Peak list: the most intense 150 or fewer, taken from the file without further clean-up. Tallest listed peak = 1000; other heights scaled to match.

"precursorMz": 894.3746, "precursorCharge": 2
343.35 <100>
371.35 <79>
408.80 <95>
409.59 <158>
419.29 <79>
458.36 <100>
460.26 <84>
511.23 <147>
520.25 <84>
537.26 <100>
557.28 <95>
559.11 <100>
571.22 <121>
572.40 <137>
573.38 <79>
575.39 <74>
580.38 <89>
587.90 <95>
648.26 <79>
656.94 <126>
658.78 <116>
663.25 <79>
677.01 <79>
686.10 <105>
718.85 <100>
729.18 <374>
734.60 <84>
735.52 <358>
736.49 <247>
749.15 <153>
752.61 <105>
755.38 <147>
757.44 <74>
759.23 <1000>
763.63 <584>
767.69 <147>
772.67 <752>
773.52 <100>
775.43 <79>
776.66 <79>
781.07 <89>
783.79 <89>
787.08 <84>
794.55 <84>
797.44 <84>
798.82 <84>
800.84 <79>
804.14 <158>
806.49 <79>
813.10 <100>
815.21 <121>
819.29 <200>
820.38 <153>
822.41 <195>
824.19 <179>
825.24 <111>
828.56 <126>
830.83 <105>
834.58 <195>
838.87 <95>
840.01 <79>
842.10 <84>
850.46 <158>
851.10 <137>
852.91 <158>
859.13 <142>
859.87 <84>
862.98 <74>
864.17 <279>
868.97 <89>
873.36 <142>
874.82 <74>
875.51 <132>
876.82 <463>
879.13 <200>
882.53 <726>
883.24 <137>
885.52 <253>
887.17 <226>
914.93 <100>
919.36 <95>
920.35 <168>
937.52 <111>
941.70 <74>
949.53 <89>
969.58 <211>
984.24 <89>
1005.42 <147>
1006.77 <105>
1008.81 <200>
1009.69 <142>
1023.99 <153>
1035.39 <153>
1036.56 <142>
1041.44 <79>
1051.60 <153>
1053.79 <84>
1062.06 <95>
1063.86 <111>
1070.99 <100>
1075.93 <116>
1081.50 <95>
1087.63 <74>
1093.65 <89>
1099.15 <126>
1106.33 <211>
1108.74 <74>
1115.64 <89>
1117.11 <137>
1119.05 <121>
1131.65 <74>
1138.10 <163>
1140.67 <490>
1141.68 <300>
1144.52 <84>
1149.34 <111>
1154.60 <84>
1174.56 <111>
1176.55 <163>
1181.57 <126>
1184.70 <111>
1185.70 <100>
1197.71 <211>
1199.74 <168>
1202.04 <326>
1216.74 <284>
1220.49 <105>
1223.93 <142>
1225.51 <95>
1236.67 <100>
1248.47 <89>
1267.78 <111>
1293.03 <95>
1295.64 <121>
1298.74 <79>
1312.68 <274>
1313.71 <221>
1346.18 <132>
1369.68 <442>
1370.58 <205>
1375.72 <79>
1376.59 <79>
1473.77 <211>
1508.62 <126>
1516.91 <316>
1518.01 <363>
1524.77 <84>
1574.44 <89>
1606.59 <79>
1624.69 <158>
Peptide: DESSGN[Deamidated]GGNSFYYYVK
Probability correct: 0.85
Other possibilities: DESSGNGGN[Deamidated]SFYYYVK, 0.15
Same sequence; the site is what is uncertain.
Modified residues: deamidation on N6; Chemical formula: C79H106N18O30; Precursor error: +1.4 ppm; Share of listed intensity explained: 28%; Backbone bonds with an ion: 10 of 15; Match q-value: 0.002; Measured neutral mass: 1786.735 Da; Stretches of unproven order: D1-E2, G8-N9, Y13-K16
Fragment matches (best match): 572.40 -> y4; 735.52 -> y5 +Y; 882.53 -> y6 +F; 969.58 -> y7 +S; 1140.67 -> y9 +GN; 1197.71 -> y10 +G; 1312.68 -> y11 +N[Deamidated]; 656.94 -> y11^2; 1369.68 -> y12 +G; 729.18 -> y13^2 +S; 772.67 -> y14^2 +S; 419.29 -> b4; 648.26 -> b7 +GN[Deamidated]G; 819.29 -> b9 +GN; 1295.64 -> y11-NH3; 763.63 -> y14-H2O^2; 458.36 -> b5-H2O; 1624.69 -> b15-NH3; 885.52 -> precursor-H2O^2; 1141.68 -> y9+i; 1313.71 -> y11+i; 1370.58 -> y12+i

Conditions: Organisms in this study: Bathymodiolus thermophilus and Bathymodiolus azoricus. Recorded for this sample: material: gill tissue. Digest: trypsin. Fragment m/z values are accurate only to about 0.5.